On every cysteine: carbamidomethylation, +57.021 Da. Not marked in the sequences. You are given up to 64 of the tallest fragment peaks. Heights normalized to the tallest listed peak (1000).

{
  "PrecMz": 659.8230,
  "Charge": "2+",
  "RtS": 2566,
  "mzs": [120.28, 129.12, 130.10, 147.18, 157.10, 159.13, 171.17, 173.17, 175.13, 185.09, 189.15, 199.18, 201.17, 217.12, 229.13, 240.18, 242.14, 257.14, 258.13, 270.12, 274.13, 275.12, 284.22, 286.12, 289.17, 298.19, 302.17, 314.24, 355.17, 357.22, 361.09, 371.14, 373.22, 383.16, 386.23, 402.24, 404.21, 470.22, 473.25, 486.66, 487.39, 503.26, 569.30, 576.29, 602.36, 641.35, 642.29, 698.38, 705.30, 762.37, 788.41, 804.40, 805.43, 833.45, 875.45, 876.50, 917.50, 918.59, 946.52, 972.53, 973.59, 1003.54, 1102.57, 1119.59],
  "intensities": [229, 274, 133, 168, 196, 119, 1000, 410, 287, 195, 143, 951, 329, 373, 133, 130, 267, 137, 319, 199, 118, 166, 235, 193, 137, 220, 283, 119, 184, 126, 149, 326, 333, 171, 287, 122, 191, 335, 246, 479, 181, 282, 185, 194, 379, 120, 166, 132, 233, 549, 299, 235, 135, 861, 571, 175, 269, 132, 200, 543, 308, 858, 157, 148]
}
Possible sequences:
  DTVGLACEAINR (confidence 99%)
Monoisotopic mass: 1317.6347 Da
Explained intensity: 37%
Bonds covered: 10 of 11
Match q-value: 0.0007
Protein: DnaJ homolog subfamily C member 13 (DNAJC13, O75165)
Position in protein: 2104-2115
Species: Homo sapiens
Precursor neutral mass: 1317.631 Da
Peak assignments: {"y1": 175.13, "y2": 289.17, "y3": 402.24, "y4": 473.25, "y5": 602.36, "y6": 762.37, "y7": 833.45, "y8": 946.52, "y9": 1003.54, "y10": 1102.57, "b2": 217.12, "b4": 373.22, "b9": 917.50, "y1-H2O": 157.10, "b2-H2O": 199.18, "b3-H2O": 298.19, "b4-H2O": 355.17, "a2": 189.15, "b9 isotope": 918.59}

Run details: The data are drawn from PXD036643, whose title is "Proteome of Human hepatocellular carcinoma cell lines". In terms of species, the sample is from Homo sapiens. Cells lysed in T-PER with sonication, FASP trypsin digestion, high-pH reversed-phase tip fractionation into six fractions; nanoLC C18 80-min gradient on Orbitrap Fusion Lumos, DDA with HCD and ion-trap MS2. The digestion used trypsin. The peptide ions were fragmented by HCD. Low-resolution MS/MS; allow 0.5 m/z on fragment masses.